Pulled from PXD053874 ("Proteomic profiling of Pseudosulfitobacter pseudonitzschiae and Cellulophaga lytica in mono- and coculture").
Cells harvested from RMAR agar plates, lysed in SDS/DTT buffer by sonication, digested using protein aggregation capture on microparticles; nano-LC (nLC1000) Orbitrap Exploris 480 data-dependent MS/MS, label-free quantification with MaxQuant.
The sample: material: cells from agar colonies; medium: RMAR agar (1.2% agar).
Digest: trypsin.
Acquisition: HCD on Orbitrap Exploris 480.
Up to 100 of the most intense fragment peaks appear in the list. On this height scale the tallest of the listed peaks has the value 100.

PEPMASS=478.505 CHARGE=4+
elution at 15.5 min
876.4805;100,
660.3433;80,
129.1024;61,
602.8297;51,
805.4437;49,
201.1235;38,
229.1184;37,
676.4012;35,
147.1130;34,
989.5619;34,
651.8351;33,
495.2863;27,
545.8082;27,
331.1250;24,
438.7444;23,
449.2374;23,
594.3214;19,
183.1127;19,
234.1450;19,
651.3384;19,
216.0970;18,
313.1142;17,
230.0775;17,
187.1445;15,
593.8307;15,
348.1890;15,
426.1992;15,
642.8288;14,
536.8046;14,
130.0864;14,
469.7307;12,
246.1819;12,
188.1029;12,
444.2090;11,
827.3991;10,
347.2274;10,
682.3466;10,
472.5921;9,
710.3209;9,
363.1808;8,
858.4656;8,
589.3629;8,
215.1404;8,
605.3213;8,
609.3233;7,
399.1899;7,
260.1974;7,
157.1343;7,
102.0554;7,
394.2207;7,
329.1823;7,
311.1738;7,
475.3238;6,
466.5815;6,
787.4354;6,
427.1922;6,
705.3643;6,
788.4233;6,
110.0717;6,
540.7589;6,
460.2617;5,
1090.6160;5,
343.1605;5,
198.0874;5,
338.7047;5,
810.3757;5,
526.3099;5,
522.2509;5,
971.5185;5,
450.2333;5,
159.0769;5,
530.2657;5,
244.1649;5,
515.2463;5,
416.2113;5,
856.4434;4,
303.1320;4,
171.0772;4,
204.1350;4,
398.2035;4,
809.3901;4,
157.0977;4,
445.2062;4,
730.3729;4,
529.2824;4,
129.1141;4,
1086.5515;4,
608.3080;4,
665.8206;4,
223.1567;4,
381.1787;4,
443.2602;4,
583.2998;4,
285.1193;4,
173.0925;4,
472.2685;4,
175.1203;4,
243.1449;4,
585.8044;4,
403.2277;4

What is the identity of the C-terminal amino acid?
K (lysine).

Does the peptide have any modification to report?
Negative.

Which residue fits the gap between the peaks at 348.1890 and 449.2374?
They sit 101.0484 apart, and that matches threonine (T) (residue mass 101.0477).

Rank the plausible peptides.
GVNEGEKHQTLLGVTGSGK, 99%

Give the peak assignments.
* 102.0554 = E immonium
* 110.0717 = H immonium
* 129.1024 = a_2
* 130.0864 = y_1-NH3
* 147.1130 = y_1
* 157.0977 = b_2
* 204.1350 = y_2
* 243.1449 = a_3
* 348.1890 = y_4
* 449.2374 = y_5
* 540.7589 = b_10 2+
* 605.3213 = y_7
Likely interfering peptide: LDNTLAESNKLSK, charge 3, m/z 478.26; its peaks: b_2 229.1184, y_2 234.1450, b_3 343.1605, y_3 347.2274, b_4 444.2090, y_4 475.3238, y_6 676.4012, y_7 805.4437, y_8 876.4805, y_9 989.5619, b_10 1086.5515, y_10 1090.6160